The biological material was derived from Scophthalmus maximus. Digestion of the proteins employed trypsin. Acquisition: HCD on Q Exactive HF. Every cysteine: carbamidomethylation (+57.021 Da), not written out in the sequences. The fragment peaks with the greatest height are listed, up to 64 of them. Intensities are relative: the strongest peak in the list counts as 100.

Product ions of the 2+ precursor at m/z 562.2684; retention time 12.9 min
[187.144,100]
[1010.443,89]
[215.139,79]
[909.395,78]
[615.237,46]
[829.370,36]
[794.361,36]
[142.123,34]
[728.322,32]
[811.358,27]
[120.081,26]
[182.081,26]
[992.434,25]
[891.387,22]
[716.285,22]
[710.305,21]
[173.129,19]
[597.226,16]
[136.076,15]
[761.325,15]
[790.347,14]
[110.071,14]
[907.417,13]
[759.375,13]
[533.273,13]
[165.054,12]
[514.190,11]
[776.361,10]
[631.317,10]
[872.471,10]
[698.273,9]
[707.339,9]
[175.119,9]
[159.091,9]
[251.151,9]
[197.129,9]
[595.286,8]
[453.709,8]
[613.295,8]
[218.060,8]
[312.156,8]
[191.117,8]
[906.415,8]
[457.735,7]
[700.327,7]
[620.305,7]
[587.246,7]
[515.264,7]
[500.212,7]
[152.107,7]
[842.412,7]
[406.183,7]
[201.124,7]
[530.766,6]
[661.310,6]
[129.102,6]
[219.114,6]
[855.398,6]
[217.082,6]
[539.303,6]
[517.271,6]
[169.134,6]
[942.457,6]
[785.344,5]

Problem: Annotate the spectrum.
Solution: y1 = 182.081 | y4 = 533.273 | y5 = 620.305 | y6 = 707.339 | y8 = 909.395 | y9 = 1010.443 | b2 = 215.139 | b7 = 728.322 | b8 = 829.370 | b9 = 942.457 | y4-H2O = 515.264 | y7-H2O = 776.361 | y8-H2O = 891.387 | y9-H2O = 992.434 | b2-H2O = 197.129 | b3-H2O = 312.156 | b7-H2O = 710.305 | b8-H2O = 811.358 | b8-H2O(2+) = 406.183 | a2 = 187.144 | a7 = 700.327 | internal TD = 217.082 | Imm-H = 110.071 | Imm-Y = 136.076

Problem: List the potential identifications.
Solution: ITDSSSHTLY (almost certain)